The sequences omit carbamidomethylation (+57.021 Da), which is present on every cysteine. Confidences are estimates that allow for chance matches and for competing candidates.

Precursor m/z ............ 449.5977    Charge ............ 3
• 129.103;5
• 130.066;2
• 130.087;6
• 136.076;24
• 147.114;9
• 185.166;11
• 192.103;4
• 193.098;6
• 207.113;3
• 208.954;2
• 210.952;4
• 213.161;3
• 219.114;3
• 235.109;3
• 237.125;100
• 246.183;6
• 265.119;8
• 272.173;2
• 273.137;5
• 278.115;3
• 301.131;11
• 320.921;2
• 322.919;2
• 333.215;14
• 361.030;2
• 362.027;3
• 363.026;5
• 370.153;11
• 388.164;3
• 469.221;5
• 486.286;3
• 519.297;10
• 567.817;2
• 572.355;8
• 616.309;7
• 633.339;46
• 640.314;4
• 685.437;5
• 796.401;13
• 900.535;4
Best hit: VIYASQITAKPR
Conf.: very high
Modified residues: none
Mass error: -0.4 ppm
Explained intensity: 17%
Bond coverage: 6 of 11
Protein match: Elongation factor 2 (LOS1, Q9ASR1)
Protein positions: 713-724
Measured neutral mass: 1345.771 Da
Order taken from the database: V1-I2, S5-Q6, T8-K10, P11-R12
Matched peaks: 136.076 -> immonium Y | 185.166 -> a2 | 572.355 -> y5 | 685.437 -> y6 | 900.535 -> y8 | 486.286 -> y9²⁺ | 213.161 -> b2 | 272.173 -> y2 | 567.817 -> y10²⁺
Likely co-fragmented peptide: TYNWSVK [z=2] - 147.114 -> y1 | 246.183 -> y2 | 265.119 -> b2 | 333.215 -> y3 | 519.297 -> y4 | 633.339 -> y5 | 796.401 -> y6

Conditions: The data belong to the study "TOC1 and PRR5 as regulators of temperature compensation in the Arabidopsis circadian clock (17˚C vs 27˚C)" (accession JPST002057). The sample analysed here came from Arabidopsis thaliana. Digest: trypsin. Instrument used: Orbitrap Exploris 480. Fragmentation used: HCD.